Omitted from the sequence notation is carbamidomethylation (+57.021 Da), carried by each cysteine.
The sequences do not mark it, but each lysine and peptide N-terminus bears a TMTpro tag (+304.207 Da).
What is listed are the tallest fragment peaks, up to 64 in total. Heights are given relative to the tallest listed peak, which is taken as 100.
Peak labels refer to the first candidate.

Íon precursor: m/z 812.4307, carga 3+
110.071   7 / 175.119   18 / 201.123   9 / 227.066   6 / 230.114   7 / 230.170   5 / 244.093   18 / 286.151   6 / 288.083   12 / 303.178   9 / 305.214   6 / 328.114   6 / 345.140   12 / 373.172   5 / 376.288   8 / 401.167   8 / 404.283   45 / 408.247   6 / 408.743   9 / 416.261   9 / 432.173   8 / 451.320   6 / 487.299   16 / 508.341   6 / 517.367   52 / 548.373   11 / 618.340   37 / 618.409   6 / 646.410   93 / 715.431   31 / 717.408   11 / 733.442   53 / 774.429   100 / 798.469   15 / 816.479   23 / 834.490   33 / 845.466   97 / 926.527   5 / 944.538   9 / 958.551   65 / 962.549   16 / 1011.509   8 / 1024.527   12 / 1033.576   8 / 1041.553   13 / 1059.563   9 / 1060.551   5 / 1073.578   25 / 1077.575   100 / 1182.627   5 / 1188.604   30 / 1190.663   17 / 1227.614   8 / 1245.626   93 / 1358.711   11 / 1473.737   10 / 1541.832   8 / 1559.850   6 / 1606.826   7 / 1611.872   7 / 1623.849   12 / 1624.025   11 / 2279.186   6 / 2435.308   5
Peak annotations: 175.119 is y1, 303.178 is y2, 416.261 is y3, 487.299 is y4, 618.340 is y5, 717.408 is y6, 774.429 is y7, 845.466 is y8, 958.551 is y9, 1073.578 is y10, 1188.604 is y11, 1245.626 is y12, 1358.711 is y13, 1473.737 is y14, 404.283 is b1, 517.367 is b2, 646.410 is b3, 733.442 is b4, 834.490 is b5, 962.549 is b6, 1077.575 is b7, 1190.663 is b8, 286.151 is y2-NH3, 1227.614 is y12-H2O, 715.431 is b4-H2O, 816.479 is b5-H2O, 944.538 is b6-H2O, 1059.563 is b7-H2O, 1060.551 is b7-NH3, 376.288 is a1, 618.409 is a3, 230.114 is internal TQ, 244.093 is internal QD, 288.083 is internal GN[+0.9840]D, 345.140 is internal TQD, 401.167 is internal DLGN[+0.9840], 432.173 is internal STQD, 305.214 is tag ion
Top hit: VIESTQDLGN[+0.9840]DLAGVMALQR
P(correct): 99%
Theoretical neutral mass: 2434.2698 Da | Share of listed intensity explained: 85% | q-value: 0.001

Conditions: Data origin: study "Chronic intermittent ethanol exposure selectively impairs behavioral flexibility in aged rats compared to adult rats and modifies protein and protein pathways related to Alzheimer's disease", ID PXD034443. The specimen is from Rattus norvegicus. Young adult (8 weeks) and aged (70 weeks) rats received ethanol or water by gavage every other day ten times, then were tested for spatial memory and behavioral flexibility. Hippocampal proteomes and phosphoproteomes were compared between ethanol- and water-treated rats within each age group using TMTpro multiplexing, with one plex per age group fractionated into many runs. Sample conditions: material: hippocampus; time: young adult (8 weeks old at start); tmt mix: ethanol gavage and water gavage rats; fraction: 19. The peptides result from digestion with trypsin. MS/MS acquired on Q Exactive HF.